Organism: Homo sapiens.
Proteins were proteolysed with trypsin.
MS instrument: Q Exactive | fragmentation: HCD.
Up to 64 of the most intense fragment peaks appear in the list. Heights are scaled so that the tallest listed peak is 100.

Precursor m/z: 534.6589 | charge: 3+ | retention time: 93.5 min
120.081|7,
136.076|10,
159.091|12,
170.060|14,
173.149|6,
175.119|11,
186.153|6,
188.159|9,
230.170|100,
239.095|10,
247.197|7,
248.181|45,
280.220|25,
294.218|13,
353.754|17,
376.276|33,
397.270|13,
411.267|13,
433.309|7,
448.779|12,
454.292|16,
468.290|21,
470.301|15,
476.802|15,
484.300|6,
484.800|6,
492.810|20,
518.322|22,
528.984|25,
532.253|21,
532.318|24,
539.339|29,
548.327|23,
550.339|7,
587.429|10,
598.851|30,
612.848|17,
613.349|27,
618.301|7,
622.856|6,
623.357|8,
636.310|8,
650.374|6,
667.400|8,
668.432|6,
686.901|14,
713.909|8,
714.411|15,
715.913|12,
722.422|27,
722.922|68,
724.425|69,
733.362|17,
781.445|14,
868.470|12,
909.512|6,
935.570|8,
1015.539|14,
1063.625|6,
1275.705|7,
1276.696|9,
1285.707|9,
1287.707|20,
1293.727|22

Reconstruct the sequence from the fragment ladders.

At charge 3+, a precursor m/z of 534.6589 gives a neutral mass of 1600.955 Da.

y ladder as read from the C-terminus, with water plus a proton (19.018) as the base:
y1 376.276: +357.258 = K(+229.16)
y2 539.339: +163.063 = Y
y3 667.400: +128.061 = Q
y4 781.445: +114.045 = N
y5 868.470: +87.025 = S
y6 1015.539: +147.069 = F
From the final y ion to the full peptide (MH+): 586.42 = K(+229.16) with the terminal +229.16

b series | from N-terminus | start H+ (1.007):
b1 587.429: +586.422 = K(+229.16) with the terminal +229.16
b? 935.570: +348.141 = a gap, not read here
b? 1063.625: +128.055 = Q
Last b -> MH+ - H2O (whole peptide): 520.33 = a gap consistent with K(+229.16) + Y

matched_peptide = [TMT6plex]-K[TMT6plex]FSNQYK[TMT6plex]; calculated_mass = 1600.955 Da.

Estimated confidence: near certain
Interpreted peaks: y1 at 376.276, y2 at 539.339, y3 at 667.400, y4 at 781.445, y5 at 868.470, y6 at 1015.539, b1 at 587.429, b1^2 at 294.218, b3^2 at 411.267, b4 at 935.570, b4^2 at 468.290, b5 at 1063.625, b5^2 at 532.318, y3-NH3 at 650.374, p-NH3^3 at 528.984, imm F at 120.081, imm Y at 136.076, whole tag at 230.170